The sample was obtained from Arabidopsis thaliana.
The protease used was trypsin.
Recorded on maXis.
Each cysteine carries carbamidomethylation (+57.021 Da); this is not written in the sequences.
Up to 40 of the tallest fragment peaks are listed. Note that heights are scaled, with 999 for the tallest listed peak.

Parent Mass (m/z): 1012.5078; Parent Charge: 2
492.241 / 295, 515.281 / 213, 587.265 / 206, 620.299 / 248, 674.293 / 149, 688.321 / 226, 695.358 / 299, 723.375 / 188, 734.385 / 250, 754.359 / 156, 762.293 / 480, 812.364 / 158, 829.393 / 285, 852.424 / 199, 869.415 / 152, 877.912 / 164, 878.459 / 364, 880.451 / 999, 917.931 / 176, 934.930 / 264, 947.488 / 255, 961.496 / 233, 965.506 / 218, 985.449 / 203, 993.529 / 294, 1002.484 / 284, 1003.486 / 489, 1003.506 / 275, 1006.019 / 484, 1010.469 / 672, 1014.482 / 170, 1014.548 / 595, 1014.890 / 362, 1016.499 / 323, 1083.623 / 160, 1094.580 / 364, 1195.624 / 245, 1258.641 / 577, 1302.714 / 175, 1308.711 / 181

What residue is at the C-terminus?
The residue is arginine (R).

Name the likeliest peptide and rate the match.
- ELTNEELTTIFLQSTER 99%

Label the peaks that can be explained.
y7	880.451
y9	1094.580
y4	492.241
y8	993.529
b7	829.393
p-H2O 2+	1003.506
y5	620.299
y10	1195.624
b5	587.265
y11	1308.711
b7-NH3	812.364

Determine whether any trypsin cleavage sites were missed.
No missed sites.

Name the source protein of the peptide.
Uncharacterized protein F7P3_10 (F7P3_10, Q9M195), residues 432 to 448; the same sequence is also encoded elsewhere (other genes: 1).

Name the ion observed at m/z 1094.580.
m/z 1094.580 is identified as y9, representing the last 9 residues (TIFLQSTER), charge 1+.

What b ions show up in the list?
b5 and b7.